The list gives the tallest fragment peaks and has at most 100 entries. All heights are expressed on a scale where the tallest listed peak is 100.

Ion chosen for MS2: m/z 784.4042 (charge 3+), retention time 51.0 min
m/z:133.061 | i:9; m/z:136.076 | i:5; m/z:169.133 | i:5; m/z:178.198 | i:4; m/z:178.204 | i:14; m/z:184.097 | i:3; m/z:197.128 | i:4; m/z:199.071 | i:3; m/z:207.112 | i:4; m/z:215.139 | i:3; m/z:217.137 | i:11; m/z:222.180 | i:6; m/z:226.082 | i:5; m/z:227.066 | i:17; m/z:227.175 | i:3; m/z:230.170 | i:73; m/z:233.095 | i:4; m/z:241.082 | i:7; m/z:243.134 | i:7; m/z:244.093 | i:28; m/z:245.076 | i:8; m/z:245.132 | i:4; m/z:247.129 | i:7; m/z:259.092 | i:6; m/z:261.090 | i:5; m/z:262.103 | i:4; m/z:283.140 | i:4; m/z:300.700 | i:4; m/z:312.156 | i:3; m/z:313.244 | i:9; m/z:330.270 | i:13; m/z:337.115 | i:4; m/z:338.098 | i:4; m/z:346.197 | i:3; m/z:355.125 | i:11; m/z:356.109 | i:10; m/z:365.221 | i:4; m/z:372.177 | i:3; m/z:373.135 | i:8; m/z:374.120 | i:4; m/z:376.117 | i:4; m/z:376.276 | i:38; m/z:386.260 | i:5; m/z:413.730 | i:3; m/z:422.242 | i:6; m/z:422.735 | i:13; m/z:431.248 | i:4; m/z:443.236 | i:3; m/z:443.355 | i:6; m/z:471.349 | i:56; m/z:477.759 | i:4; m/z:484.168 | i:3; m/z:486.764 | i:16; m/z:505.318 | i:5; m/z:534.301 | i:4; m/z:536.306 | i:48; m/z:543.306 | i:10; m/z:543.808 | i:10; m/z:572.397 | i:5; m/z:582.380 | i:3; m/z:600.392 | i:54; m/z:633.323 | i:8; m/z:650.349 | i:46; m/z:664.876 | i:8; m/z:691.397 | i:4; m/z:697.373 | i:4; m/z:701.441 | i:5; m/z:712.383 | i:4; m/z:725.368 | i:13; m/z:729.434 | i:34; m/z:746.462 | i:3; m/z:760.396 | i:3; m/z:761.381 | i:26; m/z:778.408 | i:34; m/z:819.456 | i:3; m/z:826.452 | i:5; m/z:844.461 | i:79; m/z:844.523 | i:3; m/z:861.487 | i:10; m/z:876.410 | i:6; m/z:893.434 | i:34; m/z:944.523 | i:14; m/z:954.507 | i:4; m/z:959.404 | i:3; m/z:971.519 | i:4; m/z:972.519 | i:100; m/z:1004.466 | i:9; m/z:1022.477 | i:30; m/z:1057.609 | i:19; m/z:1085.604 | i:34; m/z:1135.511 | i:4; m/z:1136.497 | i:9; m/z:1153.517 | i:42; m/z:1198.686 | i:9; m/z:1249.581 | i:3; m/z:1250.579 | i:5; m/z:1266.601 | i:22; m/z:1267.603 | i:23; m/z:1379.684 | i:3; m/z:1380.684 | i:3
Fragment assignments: y(1) (376.276); y(2) (536.306); y(3) (650.349); y(4) (778.408); y(5) (893.434); y(6) (1022.477); y(7) (1153.517); y(8) (1266.601); y(9) (1379.684); y(12)++ (876.410); b(2) (471.349); b(3) (600.392); b(3)++ (300.700); b(4) (729.434); b(4)++ (365.221); b(5) (844.461); b(5)++ (422.735); b(6) (972.519); b(6)++ (486.764); b(7) (1085.604); b(7)++ (543.306); b(8) (1198.686); y(3)-NH3 (633.323); y(4)-H2O (760.396); y(4)-NH3 (761.381); y(6)-H2O (1004.466); y(7)-H2O (1135.511); y(7)-NH3 (1136.497); y(8)-NH3 (1249.581); b(2)-H2O++ (227.175); b(3)-H2O (582.380); b(5)-H2O (826.452); b(5)-H2O++ (413.730); b(6)-H2O (954.507); b(6)-H2O++ (477.759); b(7)-H2O++ (534.301); a(1) (330.270); a(2) (443.355); a(3) (572.397); a(4) (701.441); a(6) (944.523); a(7) (1057.609); internal-LE-CO (215.139); internal-IM-CO (217.137); internal-ED-H2O (227.066); internal-ME-CO (233.095); internal-EE-H2O (241.082); internal-LE (243.134); internal-DQ (244.093); internal-ED (245.076); internal-IM (245.132); internal-EE (259.092); internal-ME (261.090); internal-EDQ-H2O (355.125); internal-EED-H2O (356.109); internal-LEE (372.177); internal-EDQ (373.135); internal-EED (374.120); internal-MED (376.117); intact tag (230.170); b(7)++ M+1 (543.808); y(8) M+1 (1267.603); y(9) M+1 (1380.684)
ID: K[TMT6plex]LEEDQIIMEDQNC[Carbamidomethyl]K[TMT6plex] (confidence 98%)
Modifications: a TMT 6/10/11-plex tag on K1, carbamidomethylation on C14 and a TMT 6/10/11-plex tag on K15
Formula: C93[13C]8H169N23[15N]2O34S2
Theoretical neutral mass: 2350.1914 Da
Precursor mass error: -0.3 ppm
Matched intensity: 86%
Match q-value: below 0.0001
Source protein: Myosin-9 (Myh9, Q8VDD5)
Residues: 975-989
Observed mass: 2350.191 Da
Residues whose order the peaks leave open: K1-L2

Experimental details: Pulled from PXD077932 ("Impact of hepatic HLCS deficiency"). Organism: Mus musculus. Sample details: run type: fraction series; material: liver; genotype: Hlcs floxed; time: 24 h fasted; tmt mix: eGFP-injected control and iCre-injected Hlcs liver knockout; fraction: 24. Proteolytic enzyme: trypsin. The fragmentation method was HCD, and the measurements were made on Orbitrap Fusion Lumos.